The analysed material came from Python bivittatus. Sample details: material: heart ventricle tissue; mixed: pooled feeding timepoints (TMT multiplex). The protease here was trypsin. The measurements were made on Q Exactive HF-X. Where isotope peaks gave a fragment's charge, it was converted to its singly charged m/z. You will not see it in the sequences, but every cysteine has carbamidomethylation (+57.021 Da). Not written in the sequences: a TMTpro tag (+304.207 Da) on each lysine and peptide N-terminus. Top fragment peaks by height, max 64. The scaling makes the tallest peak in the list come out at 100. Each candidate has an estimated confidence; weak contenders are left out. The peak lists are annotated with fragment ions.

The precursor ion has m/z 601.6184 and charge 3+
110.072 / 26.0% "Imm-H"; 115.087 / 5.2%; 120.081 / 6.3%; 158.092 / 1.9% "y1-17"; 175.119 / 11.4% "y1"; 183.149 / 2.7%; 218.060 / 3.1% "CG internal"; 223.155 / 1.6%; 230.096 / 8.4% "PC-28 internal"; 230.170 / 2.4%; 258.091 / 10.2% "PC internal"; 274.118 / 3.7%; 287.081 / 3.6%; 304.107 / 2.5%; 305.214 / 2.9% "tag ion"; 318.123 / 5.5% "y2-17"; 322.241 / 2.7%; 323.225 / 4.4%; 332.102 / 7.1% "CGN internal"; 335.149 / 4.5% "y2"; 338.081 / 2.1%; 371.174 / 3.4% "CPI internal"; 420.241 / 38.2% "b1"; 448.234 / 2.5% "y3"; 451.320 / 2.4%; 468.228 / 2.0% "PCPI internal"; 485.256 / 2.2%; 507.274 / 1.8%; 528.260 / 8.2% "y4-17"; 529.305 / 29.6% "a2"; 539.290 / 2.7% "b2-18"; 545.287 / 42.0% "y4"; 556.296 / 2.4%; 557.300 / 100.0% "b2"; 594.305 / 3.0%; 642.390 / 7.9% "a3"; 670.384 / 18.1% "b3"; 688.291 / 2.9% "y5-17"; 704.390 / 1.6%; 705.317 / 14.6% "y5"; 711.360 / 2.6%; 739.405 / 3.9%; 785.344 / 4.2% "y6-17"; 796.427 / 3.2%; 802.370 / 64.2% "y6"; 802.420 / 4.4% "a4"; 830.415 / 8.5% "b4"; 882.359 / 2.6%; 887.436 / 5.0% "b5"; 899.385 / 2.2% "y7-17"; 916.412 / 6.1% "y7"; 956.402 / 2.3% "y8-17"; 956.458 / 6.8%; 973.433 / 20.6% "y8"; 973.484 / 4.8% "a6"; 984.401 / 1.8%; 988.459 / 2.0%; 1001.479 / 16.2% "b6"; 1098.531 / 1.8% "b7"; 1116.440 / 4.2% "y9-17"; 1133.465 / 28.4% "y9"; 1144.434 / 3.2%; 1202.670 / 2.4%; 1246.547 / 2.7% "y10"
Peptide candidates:
1. DHICGNPCPICR - 99%
Modifications: only the fixed ones
Calculated mass: 1801.8347 Da
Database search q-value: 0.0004
Species: Python bivittatus
Measured neutral mass: 1801.833 Da
Order not shown by the fragments: none